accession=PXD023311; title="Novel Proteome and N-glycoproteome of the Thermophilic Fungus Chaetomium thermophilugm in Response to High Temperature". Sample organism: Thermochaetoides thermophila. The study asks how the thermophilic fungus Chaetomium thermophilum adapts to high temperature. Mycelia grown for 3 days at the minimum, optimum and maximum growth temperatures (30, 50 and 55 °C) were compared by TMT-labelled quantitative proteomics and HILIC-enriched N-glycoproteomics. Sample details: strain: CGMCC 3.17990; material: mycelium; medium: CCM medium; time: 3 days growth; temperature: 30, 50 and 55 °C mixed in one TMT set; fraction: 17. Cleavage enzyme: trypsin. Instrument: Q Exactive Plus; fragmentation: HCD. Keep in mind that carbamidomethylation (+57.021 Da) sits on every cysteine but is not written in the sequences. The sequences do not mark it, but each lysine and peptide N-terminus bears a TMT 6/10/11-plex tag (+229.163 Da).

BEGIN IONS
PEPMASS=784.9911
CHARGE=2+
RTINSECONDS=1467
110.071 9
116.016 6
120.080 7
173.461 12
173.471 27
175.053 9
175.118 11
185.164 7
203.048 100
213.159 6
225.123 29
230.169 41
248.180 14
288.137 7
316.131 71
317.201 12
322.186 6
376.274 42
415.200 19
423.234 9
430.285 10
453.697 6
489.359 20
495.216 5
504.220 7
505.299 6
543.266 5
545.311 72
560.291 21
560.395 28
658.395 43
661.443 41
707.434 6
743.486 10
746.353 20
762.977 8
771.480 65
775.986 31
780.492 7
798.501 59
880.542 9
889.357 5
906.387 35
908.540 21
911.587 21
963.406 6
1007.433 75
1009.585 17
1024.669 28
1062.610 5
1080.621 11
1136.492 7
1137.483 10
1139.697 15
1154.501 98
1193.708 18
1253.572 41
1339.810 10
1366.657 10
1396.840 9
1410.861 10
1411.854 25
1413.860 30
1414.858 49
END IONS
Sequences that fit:
- SLDLLHTAIK 99%
Modified residues: only the fixed ones
Share of listed intensity explained: 44%
Cleavages seen: 9 of 9
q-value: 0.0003
Protein match: 5-methyltetrahydropteroyltriglutamate--homocysteine S-methyltransferase (CTHT_0023250, G0S4R4)
Organism: Chaetomium thermophilum
Observed mass: 1567.968 Da
Order not shown by the fragments: none
Peak annotations: 110.07 = imm. H, 230.17 = whole tag, 317.20 = b_1, 376.27 = y_1, 423.23 = int LHTA, 430.29 = b_2, 489.36 = y_2, 505.30 = b_7(2+), 545.31 = b_3, 560.40 = y_3, 658.40 = b_4, 661.44 = y_4, 743.49 = a_5, 771.48 = b_5, 775.99 = parent-H2O(2+), 780.49 = y_5-H2O, 798.50 = y_5, 880.54 = a_6, 908.54 = b_6, 911.59 = y_6, 1009.59 = b_7, 1024.67 = y_7, 1062.61 = b_8-H2O, 1080.62 = b_8, 1139.70 = y_8, 1193.71 = b_9